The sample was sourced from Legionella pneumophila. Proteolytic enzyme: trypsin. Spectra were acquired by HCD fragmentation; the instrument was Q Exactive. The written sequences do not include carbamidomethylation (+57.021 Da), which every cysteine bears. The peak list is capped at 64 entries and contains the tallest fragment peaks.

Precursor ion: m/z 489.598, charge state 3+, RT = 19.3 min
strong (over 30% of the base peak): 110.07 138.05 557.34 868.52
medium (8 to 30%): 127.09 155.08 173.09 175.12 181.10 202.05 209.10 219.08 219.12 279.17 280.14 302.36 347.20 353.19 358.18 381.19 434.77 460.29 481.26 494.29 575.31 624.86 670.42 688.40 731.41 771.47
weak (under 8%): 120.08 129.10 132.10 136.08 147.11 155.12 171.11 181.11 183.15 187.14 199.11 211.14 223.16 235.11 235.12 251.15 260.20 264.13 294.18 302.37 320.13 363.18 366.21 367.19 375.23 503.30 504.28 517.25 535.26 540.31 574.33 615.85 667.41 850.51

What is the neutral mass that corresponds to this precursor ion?
It comes to 1465.772 Da, via (m/z − 1.00728) × 3.

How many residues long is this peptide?
14 residues long.

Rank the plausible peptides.
AM[Oxidation]TAAHPTLPIATR - 0.99

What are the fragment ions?
868.52 y8
557.34 y5
110.07 Imm-H
381.19 int. TAAH
279.17 y5 2+
347.20 y3
624.86 y12 2+
219.08 b2
670.42 y6
771.47 y7
175.12 y1
460.29 y4
173.09 int. TA
155.08 b2-CH4SO
209.10 int. AH
434.77 y8 2+
280.14 int. AAH
181.10 int. PT-H2O
494.29 y9-H2O 2+
503.30 y9 2+
199.11 int. PT
181.11 int. AH-CO
535.26 b6-CH4SO
235.12 int. HP
850.51 y8-H2O
574.33 y11 2+
183.15 int. LP-CO
211.14 int. LP
615.85 y12-H2O 2+
171.11 int. PT-CO
320.13 b3
540.31 y5-NH3

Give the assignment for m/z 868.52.
m/z 868.52 is due to y8, that is, the last 8 residues (PTLPIATR), charge 1+.

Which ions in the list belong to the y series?
y1, y3, y4, y5, y6, y7, y8, y9, y11 and y12.

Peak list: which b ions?
b2 and b3.

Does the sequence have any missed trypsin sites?
Count: 0.